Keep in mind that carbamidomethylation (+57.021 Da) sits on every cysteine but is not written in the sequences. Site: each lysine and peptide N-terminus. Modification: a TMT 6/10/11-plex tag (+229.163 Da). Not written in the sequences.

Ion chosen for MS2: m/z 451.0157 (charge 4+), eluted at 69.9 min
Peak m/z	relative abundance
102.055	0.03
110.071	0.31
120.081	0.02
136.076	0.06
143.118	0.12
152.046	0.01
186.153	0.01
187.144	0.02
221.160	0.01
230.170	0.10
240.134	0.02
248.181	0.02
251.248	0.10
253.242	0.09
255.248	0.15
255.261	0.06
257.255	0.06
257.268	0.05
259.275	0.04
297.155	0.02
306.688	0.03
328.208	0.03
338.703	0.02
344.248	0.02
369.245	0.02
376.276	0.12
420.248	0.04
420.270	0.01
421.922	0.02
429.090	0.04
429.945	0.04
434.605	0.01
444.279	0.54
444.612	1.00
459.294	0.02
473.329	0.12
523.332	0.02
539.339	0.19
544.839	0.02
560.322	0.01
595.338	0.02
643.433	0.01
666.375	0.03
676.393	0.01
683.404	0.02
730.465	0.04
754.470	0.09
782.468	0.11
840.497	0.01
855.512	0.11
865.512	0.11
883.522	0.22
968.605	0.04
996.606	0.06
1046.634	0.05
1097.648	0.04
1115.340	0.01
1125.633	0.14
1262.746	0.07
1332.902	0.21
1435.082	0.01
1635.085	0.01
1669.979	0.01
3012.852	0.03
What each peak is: 102.055 imm E, 110.071 imm H, 136.076 imm Y, 230.170 intact tag, 306.688 b3++, 338.703 y3++, 376.276 y1+, 539.339 y2+, 595.338 y8++, 666.375 b4-NH3+, 676.393 y3+, 683.404 b4+, 782.468 b5+, 865.512 b6-H2O+, 883.522 b6+, 968.605 a7+, 996.606 b7+, 1097.648 a8+, 1125.633 b8+
Interpretation: RPEAVTLEHYK 99%
Theoretical neutral mass: 1800.0300 Da
Precursor mass error: +2.1 ppm
Bonds covered: 8 of 10
Taxon: Cyprinodon variegatus
Precursor neutral mass: 1800.034 Da
Residues the ladder does not order: R1-E3

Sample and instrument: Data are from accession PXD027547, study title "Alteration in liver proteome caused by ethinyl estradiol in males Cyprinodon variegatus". The sample derives from Cyprinodon variegatus. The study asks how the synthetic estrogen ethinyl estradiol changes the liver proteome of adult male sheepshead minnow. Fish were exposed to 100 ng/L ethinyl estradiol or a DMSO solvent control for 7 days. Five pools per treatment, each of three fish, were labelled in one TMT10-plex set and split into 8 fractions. Conditions of this sample: run type: fraction series; material: liver; sex: male; TMT mix: 5 ethinyl estradiol 100 ng/L pools and 5 solvent control (DMSO) pools; time: 7 days exposure. Cleaved with trypsin. Which instrument? LTQ Orbitrap Elite.